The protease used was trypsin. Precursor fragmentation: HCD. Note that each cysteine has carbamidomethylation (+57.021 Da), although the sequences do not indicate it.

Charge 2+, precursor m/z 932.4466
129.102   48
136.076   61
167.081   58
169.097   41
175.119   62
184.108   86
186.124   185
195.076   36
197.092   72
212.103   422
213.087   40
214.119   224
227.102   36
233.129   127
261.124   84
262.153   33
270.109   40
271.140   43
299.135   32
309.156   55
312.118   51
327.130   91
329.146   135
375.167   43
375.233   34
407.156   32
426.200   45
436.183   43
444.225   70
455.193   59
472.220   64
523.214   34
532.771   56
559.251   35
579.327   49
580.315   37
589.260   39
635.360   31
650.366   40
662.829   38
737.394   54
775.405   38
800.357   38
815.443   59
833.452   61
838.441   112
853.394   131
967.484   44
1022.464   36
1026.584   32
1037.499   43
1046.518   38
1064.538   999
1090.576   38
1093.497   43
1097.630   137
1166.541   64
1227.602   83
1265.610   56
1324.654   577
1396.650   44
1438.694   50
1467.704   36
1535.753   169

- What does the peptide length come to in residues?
  It has 17 residues.

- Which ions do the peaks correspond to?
  136.08 = immonium Y, 175.12 = y1, 184.11 = PN-CO internal, 186.12 = a2, 197.09 = b2-NH3, 212.10 = PN internal, 213.09 = DP internal, 214.12 = b2, 227.10 = PE internal, 233.13 = PY-CO internal, 261.12 = PY internal, 262.15 = y2, 309.16 = PNP internal, 312.12 = b3-NH3, 327.13 = DPN internal, 329.15 = b3, 375.17 = NPY internal, 375.23 = y3, 426.20 = b4, 472.22 = PNPY internal, 523.21 = b5-NH3, 532.77 = y10^2, 579.33 = y5, 650.37 = y6, 662.83 = y12^2, 737.39 = y7, 800.36 = b7, 838.44 = y8, 967.48 = y9, 1046.52 = y10-H2O, 1064.54 = y10, 1227.60 = y11, 1324.65 = y12, 1438.69 = y13, 1535.75 = y14

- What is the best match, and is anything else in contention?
  NVDPNPYPETSAGFLSR (confidence 99%)